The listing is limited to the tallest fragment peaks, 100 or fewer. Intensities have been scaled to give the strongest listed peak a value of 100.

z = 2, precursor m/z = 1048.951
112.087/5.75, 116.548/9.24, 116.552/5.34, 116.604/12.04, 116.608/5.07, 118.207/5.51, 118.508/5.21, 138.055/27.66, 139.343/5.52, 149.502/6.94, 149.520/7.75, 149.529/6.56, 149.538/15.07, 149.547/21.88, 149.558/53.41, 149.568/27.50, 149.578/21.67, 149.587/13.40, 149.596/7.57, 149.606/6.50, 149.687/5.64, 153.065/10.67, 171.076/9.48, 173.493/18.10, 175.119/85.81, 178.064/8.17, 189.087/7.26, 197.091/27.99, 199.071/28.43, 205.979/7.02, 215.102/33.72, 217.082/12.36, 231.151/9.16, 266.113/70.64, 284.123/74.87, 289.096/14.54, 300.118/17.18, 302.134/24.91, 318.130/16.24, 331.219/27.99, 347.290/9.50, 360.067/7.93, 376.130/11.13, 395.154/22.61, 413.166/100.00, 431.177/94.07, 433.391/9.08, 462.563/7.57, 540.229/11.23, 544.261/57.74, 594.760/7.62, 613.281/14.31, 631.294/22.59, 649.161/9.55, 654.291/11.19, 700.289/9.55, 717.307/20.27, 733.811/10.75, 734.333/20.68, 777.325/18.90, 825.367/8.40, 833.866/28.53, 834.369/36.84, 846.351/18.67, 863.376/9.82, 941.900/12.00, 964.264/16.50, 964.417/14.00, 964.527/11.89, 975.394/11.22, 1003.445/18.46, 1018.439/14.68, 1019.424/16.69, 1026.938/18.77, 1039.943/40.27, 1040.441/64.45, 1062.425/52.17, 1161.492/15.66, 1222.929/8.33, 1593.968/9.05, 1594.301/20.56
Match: [Acetyl]-ATSELSC[Carbamidomethyl]QVSEENC[Carbamidomethyl]ERR (confidence 99%)
Mods: acetylation on the N-terminus, carbamidomethylation on C7 and carbamidomethylation on C14 | Calculated monoisotopic mass: 2095.8899 Da | Bond coverage: 10 of 16 | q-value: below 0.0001 | Observed mass: 2095.887 Da
Ion assignments: 413.166 b4-H2O, 431.177 b4, 175.119 y1, 284.123 b3-H2O, 1040.441 p-NH3 2+, 544.261 b5, 1062.425 y8-NH3, 1039.943 p-H2O 2+, 834.369 y13 2+ iso1, 215.102 b2, 833.866 y13 2+, 199.071 internal SE-H2O, 197.091 b2-H2O, 331.219 y2, 302.134 b3, 631.294 b6, 734.333 y5, 717.307 y5-NH3, 777.325 y12 2+, 846.351 y6-NH3, 300.118 internal TSE-H2O, 318.130 internal TSE, 1161.492 y9-NH3, 289.096 internal C[Carbamidomethyl]Q, 613.281 b6-H2O, 217.082 internal SE, 941.900 y15 2+, 540.229 y8 2+, 975.394 y7-NH3, 376.130 internal SC[Carbamidomethyl]Q, 733.811 y11 2+, 863.376 y6, 171.076 internal TS-H2O, 189.087 internal TS, 112.087 R-NH3 immonium

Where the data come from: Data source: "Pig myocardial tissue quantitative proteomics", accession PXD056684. The specimen is from Sus scrofa domesticus. Sample conditions: strain: Large White; material: myocardial tissue. Digest: trypsin. Fragment spectra were generated by HCD and measured on Orbitrap Fusion.